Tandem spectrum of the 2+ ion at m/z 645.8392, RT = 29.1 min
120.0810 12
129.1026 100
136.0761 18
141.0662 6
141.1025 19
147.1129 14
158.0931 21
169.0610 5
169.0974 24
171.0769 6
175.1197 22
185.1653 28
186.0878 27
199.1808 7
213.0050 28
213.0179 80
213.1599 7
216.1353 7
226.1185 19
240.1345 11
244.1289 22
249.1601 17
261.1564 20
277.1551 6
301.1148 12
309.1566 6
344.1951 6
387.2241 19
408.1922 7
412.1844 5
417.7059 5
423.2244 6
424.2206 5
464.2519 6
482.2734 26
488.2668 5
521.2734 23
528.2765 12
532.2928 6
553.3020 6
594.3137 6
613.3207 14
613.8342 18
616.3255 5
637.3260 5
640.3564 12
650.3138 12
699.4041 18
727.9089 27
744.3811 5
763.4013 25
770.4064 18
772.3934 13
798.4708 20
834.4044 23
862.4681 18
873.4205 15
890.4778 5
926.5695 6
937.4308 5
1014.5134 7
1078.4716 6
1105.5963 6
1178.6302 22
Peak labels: 147.1129 y1 +K; 261.1564 y2 +N; 408.1922 y3 +M[+15.9949]; 521.2734 y4 +L; 650.3138 y5 +E; 763.4013 y6 +L; 862.4681 y7 +V; 1105.5963 y9 +DK; 553.3020 y9++; 186.0878 b2 +NA; 301.1148 b3 +D; 528.2765 b5 +KV; 770.4064 b7 +LE; 129.1026 y1-H2O; 244.1289 y2-NH3; 344.1951 y3-CH4SO; 699.4041 y6-CH4SO; 798.4708 y7-CH4SO; 423.2244 y7-NH3++; 926.5695 y8-CH4SO; 169.0610 b2-NH3; 412.1844 b4-NH3; 158.0931 a2; 637.3260 precursor-NH3++
Leading candidate: NADKVLELM[+15.9949]NK (prob. 99%)
Cleavages seen: 9 of 10; Precursor neutral mass: 1289.664 Da

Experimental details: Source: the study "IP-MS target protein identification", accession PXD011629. Antibody cross-linked to CNBr-activated Sepharose 4B, pull-down from membrane or nuclear extracts; target band excised from Coomassie-stained SDS-PAGE, in-gel digested; LC-MS/MS on Q Exactive or LTQ Orbitrap Velos. Cleaved with trypsin. Ion dissociation was performed by HCD.